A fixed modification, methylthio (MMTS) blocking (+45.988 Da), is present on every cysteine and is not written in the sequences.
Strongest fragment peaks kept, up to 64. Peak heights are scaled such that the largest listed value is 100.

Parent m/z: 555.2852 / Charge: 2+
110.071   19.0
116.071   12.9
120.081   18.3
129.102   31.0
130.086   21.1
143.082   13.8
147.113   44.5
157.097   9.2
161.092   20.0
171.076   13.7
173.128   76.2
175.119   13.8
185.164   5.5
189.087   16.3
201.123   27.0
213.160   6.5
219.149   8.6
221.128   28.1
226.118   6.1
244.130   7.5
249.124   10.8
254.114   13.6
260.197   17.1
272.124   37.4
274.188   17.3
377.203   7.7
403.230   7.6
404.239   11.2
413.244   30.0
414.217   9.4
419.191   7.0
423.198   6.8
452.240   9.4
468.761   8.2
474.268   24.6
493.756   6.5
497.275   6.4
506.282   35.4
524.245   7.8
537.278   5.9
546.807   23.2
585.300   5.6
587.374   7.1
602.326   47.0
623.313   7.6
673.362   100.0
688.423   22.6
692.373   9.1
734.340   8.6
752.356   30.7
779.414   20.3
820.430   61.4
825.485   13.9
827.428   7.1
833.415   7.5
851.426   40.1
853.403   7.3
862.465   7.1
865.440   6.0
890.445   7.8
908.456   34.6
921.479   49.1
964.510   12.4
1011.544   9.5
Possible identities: {"STTFAQAEVR": "99%"}
Elemental formula: C47H76N14O17
Intensity explained: 37%
Bonds covered: 8 of 9
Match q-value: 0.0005
Protein: Leucine-rich PPR motif-containing protein, mitochondrial (Lrpprc, Q5SGE0)
Location: 503-512
Observed mass: 1108.556 Da
Order not fixed by the main ion series: S1-T2
Interpreted peaks: 175.119 = y1, 274.188 = y2, 403.230 = y3, 474.268 = y4, 602.326 = y5, 673.362 = y6, 820.430 = y7, 921.479 = y8, 189.087 = b2, 585.300 = y5-NH3, 452.240 = y8-H2O++, 171.076 = b2-H2O, 272.124 = b3-H2O, 419.191 = b4-H2O, 161.092 = a2, 120.081 = immonium F

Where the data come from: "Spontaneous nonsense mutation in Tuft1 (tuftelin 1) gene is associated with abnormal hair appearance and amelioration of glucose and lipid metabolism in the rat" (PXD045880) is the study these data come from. Source organism: Rattus norvegicus. Experimental condition: strain: BXH6 recombinant inbred; material: liver; genotype: Tuft1 nonsense mutant. The digesting enzyme was trypsin. The spectra come from Orbitrap Exploris 480, and fragmentation was by HCD.